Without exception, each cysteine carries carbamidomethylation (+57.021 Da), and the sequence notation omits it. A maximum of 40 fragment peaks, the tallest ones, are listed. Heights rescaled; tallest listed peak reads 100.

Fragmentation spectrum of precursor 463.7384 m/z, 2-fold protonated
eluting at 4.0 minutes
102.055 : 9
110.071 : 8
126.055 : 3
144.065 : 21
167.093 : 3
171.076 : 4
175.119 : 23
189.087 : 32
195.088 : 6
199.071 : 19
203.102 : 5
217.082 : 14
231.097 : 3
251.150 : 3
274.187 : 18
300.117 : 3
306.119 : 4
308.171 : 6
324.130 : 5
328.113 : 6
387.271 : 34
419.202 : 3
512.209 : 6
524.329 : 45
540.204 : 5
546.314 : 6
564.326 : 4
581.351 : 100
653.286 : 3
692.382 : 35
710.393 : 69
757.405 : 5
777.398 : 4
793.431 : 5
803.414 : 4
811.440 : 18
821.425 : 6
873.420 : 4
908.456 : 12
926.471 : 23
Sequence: DTEGHLVR
Estimated probability: 99%
Formula: C38H63N13O14 | Theoretical neutral mass: 925.4617 Da | Share of listed intensity explained: 87% | Precursor neutral mass: 925.462 Da
Matched peaks: 175.119 [y1], 274.187 [y2], 387.271 [y3], 524.329 [y4], 581.351 [y5], 710.393 [y6], 811.440 [y7], 217.082 [b2], 540.204 [b5], 653.286 [b6], 564.326 [y5-NH3], 692.382 [y6-H2O], 793.431 [y7-H2O], 199.071 [b2-H2O], 328.113 [b3-H2O], 189.087 [a2], 512.209 [a5], 926.471 [parent], 167.093 [internal GH-CO], 195.088 [internal GH], 203.102 [internal TE-CO], 231.097 [internal TE], 251.150 [internal HL], 306.119 [internal EGH-H2O], 308.171 [internal GHL], 324.130 [internal EGH], 102.055 [immonium E], 110.071 [immonium H]

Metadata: The enzyme used for digestion was trypsin. What were the spectra measured on? Orbitrap Fusion Lumos.